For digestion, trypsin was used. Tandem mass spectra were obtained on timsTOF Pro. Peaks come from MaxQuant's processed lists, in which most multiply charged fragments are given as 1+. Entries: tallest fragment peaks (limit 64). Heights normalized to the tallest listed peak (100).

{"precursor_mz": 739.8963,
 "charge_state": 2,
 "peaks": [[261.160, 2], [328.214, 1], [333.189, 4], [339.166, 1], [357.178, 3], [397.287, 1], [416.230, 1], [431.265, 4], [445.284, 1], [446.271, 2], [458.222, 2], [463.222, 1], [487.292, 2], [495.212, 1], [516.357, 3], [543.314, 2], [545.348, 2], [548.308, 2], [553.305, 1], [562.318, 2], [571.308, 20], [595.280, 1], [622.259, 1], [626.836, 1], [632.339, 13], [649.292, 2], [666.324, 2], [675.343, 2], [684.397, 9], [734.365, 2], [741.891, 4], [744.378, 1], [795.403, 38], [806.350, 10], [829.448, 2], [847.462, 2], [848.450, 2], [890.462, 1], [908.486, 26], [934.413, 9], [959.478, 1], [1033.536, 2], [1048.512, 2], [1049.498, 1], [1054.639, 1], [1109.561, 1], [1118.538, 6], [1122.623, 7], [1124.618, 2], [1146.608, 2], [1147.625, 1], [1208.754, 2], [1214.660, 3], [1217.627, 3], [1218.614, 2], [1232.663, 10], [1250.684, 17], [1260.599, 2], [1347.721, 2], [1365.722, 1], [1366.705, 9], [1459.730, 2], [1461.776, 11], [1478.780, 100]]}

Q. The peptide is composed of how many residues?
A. The peptide has 11 residues.

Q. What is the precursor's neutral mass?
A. The neutral mass is 1477.778 Da, from (m/z − 1.00728) × 2.

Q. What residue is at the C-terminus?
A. It is lysine (K).

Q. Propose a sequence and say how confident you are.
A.
  IDQK(+86.04)IYGELWK [0.90]

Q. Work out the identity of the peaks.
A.
y6	795.40
y7	908.49
b4	571.31
y9	1250.68
y5	632.34
y9-H2O	1232.66
b5	684.40
y8	1122.62
y2	333.19
b3	357.18
y10-H2O	1347.72
y3	446.27
a4	543.31
b8	1033.54
b9	1146.61
K(+86.04)IYG internal	548.31
b6-H2O	829.45
b6	847.46
y10	1365.72
IYGE internal	463.22
b4-H2O	553.31
b3-H2O	339.17
y7-H2O	890.46